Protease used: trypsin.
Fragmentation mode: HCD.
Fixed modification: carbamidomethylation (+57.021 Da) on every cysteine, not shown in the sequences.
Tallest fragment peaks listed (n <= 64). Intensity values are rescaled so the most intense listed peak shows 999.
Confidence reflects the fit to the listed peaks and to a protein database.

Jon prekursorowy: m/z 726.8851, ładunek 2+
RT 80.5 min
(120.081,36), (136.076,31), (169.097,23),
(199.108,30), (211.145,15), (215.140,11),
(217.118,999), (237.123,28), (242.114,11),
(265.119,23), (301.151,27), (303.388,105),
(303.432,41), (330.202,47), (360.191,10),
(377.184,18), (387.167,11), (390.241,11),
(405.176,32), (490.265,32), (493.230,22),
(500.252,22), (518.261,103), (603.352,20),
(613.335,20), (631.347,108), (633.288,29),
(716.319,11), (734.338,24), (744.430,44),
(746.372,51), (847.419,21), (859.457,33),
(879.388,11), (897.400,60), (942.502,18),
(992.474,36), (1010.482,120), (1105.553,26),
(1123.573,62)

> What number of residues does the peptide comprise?
It has 13 residues.

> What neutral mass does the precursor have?
1451.756 Da, which is the difference m/z − 1.00728 multiplied by 2.

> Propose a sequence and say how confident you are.
YTLDPGSYLIIPT [99%]

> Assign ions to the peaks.
Y immonium = 136.076, y2-H2O = 199.108, internal IP = 211.145, internal TL = 215.140, y2 = 217.118, a2 = 237.123, internal PGS = 242.114, b2 = 265.119, y3 = 330.202, b3-H2O = 360.191, internal YLI = 390.241, internal PGSY = 405.176, b4 = 493.230, internal PGSYL = 518.261, internal PGSYLI = 631.347, b7-H2O = 716.319, b7 = 734.338, b8-H2O = 879.388, b8 = 897.400, b9-H2O = 992.474, b9 = 1010.482, b10-H2O = 1105.553, b10 = 1123.573